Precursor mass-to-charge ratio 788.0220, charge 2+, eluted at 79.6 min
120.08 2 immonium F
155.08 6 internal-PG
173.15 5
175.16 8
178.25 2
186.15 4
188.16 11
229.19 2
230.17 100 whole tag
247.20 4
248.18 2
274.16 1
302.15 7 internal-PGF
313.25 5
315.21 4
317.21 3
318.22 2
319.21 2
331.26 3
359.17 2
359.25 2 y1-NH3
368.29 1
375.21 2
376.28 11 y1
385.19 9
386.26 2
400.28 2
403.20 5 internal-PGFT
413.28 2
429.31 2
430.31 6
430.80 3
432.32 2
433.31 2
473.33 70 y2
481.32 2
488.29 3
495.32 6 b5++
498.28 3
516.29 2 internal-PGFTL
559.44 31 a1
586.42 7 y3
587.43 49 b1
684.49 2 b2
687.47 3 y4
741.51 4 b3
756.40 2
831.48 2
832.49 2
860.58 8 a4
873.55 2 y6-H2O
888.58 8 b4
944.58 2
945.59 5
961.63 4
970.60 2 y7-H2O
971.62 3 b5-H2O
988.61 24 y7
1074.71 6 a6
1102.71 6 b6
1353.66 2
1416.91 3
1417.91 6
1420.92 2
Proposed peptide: [TMT6plex]-K[TMT6plex]PGFTLPK[TMT6plex], 0.99
Mods: a TMT 6/10/11-plex tag on the N-terminus, a TMT 6/10/11-plex tag on K1 and a TMT 6/10/11-plex tag on K8
Calculated mass: 1574.0164 Da
Explained intensity: 73%
Backbone bonds with an ion: 7 of 7
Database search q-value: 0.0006
Source protein: Formylmethanofuran dehydrogenase subunit E region (Dhaf_0346, B8G1P0)
Position in protein: 125-132
Measured neutral mass: 1574.029 Da
Residues the ladder does not order: none

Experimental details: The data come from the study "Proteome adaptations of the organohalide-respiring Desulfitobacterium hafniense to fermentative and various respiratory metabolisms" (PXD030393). The sample was prepared from Desulfitobacterium hafniense DCB-2. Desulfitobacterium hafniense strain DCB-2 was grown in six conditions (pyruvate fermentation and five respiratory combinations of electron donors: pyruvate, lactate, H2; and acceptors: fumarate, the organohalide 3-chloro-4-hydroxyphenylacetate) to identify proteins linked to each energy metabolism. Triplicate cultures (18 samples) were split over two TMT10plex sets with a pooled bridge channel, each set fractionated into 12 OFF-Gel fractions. Sample conditions: strain: DCB-2; material: cells; extract: OFF-Gel peptide fraction; fraction: 12. Enzymatic digestion was performed using trypsin. The peptide ions were fragmented by HCD; the mass spectrometer was Orbitrap Fusion Lumos.